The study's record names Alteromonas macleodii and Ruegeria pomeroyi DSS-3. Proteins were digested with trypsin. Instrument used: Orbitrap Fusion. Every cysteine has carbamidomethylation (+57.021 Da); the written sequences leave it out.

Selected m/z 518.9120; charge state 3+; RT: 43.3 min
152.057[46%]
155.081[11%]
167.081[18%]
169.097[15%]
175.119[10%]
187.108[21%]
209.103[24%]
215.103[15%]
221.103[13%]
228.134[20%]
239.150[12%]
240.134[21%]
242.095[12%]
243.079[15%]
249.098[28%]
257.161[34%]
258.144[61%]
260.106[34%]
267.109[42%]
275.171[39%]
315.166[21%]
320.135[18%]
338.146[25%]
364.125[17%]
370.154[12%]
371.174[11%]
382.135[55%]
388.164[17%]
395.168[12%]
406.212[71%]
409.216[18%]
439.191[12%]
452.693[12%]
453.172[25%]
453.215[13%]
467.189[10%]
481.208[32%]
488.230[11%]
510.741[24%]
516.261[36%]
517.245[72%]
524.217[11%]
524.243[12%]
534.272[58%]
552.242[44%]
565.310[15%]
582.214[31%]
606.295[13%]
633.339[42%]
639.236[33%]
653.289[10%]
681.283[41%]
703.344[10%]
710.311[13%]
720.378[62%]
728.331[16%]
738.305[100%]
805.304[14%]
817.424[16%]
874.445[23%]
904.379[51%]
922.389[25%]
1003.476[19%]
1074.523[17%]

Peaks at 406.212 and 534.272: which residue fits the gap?
The gap is 128.060, which matches glutamine (Q), residue mass 128.059.

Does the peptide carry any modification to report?
No modification to report.

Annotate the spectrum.
275.171	y2
406.212	y3
534.272	y4
633.339	y5
817.424	y7
409.216	y7^2+
874.445	y8
1074.523	y10
606.295	y11^2+
728.331	y13^2+
215.103	b2
481.208	b4
552.242	b5
681.283	b6
738.305	b7
922.389	b9
257.161	y2-18
258.144	y2-17
516.261	y4-18
517.245	y4-17
703.344	y6-17
904.379	b9-18
452.693	b9-18^2+
187.108	a2
524.243	a5
653.289	a6
710.311	a7
155.081	internal GP
209.103	internal HA
228.134	internal VQ
249.098	internal EH-18
260.106	internal QM
267.109	internal EH
315.166	internal SVQ
320.135	internal EHA-18
338.146	internal EHA
364.125	internal DEH-18
382.135	internal DEH
388.164	internal QMQ
395.168	internal HAEG
453.172	internal DEHA
467.189	internal EHAE

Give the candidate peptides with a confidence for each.
1) VDEHAEGPSVQMQK - 99%

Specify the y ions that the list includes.
y2, y3, y4, y5, y7, y8, y10, y11 and y13.

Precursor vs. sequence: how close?
The m/z should be 518.9121 in theory, so the error is -0.2 ppm.

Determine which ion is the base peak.
The ion b7 accounts for m/z 738.305: the first 7 residues (VDEHAEG), charge 1+.

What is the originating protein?
Small ribosomal subunit protein bS6 (rpsF, Q5LR50, Ruegeria pomeroyi), residues 93 to 106.